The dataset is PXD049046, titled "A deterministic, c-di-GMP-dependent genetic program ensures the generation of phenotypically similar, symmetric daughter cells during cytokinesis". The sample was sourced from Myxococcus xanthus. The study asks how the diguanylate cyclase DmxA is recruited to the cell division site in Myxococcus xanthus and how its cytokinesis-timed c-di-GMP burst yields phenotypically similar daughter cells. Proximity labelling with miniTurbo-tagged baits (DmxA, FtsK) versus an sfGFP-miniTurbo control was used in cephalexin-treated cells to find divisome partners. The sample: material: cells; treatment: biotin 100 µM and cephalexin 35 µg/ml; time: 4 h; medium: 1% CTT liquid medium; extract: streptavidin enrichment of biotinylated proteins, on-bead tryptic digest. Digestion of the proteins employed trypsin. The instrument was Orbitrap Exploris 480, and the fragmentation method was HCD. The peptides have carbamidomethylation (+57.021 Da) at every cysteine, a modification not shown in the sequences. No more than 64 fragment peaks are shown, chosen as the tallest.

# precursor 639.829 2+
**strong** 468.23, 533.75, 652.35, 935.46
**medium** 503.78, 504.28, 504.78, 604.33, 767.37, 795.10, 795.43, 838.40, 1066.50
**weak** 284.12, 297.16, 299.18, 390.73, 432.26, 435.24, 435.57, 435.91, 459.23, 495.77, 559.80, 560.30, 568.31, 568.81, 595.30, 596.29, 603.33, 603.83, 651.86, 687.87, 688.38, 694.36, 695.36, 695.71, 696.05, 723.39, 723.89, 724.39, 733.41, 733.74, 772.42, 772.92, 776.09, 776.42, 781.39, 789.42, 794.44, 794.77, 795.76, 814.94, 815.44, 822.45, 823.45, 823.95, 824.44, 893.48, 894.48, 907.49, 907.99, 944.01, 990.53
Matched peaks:
ion	m/z
y4	432.26
y7 +DGY	767.37
y8 +A	838.40
y9 +P	935.46
y9^2	468.23
y10 +M	1066.50
y10^2	533.75
y9-H2O^2	459.23
internal PAD	284.12
Best hit: LVMPADGYGVTR
Confidence in the match: high
Elemental formula: C56H91N15O17S
Monoisotopic mass: 1277.6438 Da
Explained intensity: 43%
Cleavages seen: 5 of 11
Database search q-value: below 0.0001
Observed mass: 1277.643 Da